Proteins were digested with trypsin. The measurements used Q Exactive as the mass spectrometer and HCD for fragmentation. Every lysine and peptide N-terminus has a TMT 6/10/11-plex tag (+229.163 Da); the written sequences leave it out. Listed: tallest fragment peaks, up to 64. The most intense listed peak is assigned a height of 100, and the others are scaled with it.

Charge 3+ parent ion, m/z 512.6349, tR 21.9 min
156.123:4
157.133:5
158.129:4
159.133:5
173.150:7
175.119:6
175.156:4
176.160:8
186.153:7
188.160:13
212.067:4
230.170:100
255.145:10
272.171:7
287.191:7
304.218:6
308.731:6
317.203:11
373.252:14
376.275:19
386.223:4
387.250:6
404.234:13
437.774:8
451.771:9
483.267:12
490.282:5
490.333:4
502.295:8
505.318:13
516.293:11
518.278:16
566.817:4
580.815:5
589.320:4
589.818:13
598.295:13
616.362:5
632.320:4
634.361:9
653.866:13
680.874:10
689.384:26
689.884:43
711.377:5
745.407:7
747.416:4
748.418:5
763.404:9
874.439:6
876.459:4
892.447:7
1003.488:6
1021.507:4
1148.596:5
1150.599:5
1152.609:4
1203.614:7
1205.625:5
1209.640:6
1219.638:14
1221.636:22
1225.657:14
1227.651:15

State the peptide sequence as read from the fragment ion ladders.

The precursor has m/z 512.6349 and charge 3+, which gives a neutral mass of 1534.883 Da.

Here is the y series, read from the C-terminus and starting from water plus a proton (19.018):
y1 376.275: +357.257 = K(+229.16)
y2 505.318: +129.043 = E
y3 634.361: +129.043 = E
y4 763.404: +129.043 = E
y5 892.447: +129.043 = E
Gap between the last y ion and the whole peptide (MH+): 643.44 = a gap that could be G + K(+229.16), after taking off the terminal +229.16

Partial sequence: <gap 643.44>EEEEK.

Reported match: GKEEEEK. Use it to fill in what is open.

The gap of 643.44 is [TMT6plex]-GK[TMT6plex], calculated 643.442.
Total: 1534.881 Da calculated, 1534.883 Da from the precursor.

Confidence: 0.99
Fragment assignments: 230.170 = tag ion; 376.275 = y1; 505.318 = y2; 516.293 = b5++; 634.361 = y3; 451.771 = b4++; 763.404 = y4; 287.191 = b1; 892.447 = y5; 874.439 = y5-H2O; 387.250 = b3++; 580.815 = b6++